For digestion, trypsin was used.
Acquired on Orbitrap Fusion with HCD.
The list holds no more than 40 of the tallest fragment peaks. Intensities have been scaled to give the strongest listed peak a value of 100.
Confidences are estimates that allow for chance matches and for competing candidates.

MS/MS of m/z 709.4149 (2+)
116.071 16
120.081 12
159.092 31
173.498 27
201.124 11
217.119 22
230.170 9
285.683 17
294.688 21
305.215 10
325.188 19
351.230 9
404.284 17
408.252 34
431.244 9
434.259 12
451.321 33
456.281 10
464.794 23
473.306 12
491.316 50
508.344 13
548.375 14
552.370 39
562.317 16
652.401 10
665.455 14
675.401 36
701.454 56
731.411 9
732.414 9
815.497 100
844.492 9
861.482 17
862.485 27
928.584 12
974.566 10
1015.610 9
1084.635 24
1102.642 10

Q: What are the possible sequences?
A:
1. (tmtpro)-VSPLNLSSVTP - secure

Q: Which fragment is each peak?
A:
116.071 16 y1+
120.081 12 ?
159.092 31 ?
173.498 27 ?
201.124 11 ?
217.119 22 y2+
230.170 9 ?
285.683 17 ?
294.688 21 ?
305.215 10 cleaved tag
325.188 19 internal-PLN
351.230 9 ?
404.284 17 b1+
408.252 34 ?
431.244 9 ?
434.259 12 ?
451.321 33 ?
456.281 10 ?
464.794 23 ?
473.306 12 b2-H2O+
491.316 50 b2+
508.344 13 ?
548.375 14 ?
552.370 39 ?
562.317 16 ?
652.401 10 ?
665.455 14 ?
675.401 36 ?
701.454 56 b4+
731.411 9 ?
732.414 9 ?
815.497 100 b5+
844.492 9 ?
861.482 17 ?
862.485 27 ?
928.584 12 b6+
974.566 10 ?
1015.610 9 b7+
1084.635 24 b8-H2O+
1102.642 10 b8+

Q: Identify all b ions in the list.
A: b1, b2, b4, b5, b6, b7 and b8.

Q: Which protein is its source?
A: Cell division cycle protein 23 homolog (Cdc23, Q8BGZ4), residues 587 to 597.